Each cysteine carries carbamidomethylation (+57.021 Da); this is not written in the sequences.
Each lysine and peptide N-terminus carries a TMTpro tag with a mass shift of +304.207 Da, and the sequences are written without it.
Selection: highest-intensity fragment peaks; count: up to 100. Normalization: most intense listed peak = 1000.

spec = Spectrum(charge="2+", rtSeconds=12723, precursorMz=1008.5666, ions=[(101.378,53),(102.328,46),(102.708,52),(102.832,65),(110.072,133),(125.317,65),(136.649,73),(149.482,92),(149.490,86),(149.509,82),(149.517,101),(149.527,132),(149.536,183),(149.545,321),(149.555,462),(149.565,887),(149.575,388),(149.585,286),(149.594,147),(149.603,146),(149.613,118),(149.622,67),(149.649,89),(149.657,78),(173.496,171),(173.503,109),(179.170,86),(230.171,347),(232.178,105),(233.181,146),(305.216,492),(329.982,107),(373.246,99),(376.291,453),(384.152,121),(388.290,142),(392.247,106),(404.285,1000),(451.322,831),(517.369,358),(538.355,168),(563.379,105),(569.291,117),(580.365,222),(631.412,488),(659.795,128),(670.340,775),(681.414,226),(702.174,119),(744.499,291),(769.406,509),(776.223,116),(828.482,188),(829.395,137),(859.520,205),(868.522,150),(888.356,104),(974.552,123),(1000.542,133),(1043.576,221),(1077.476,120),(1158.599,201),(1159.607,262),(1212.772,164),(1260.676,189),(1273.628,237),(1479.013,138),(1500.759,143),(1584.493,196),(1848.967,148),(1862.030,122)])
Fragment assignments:
451.32,y1 +K
580.37,y2 +E
681.41,y3 +T
828.48,y4 +F
1043.58,y6 +NT
1158.60,y7 +D
404.29,b1 +V
517.37,b2 +I
631.41,b3 +N
744.50,b4 +L
376.29,a1
305.22,cleaved tag
1159.61,y7 isotope
Best match: VINLNDNTFTEK - secure, 99%
Elemental formula: C77[13C]14H148N18[15N]4O28
Calculated monoisotopic mass: 2015.1185 Da
Share of listed intensity explained: 34%
Bonds covered: 10 of 11
Protein: Ran GTPase-activating protein 1 (Rangap1, P46061)
Location: 240-251
Residues the ladder does not order: N7-T8

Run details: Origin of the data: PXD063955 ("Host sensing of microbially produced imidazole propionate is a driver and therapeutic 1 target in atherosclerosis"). The analysed material came from Mus musculus. Cleaved with trypsin. Spectra from Orbitrap Fusion, fragmentation method HCD.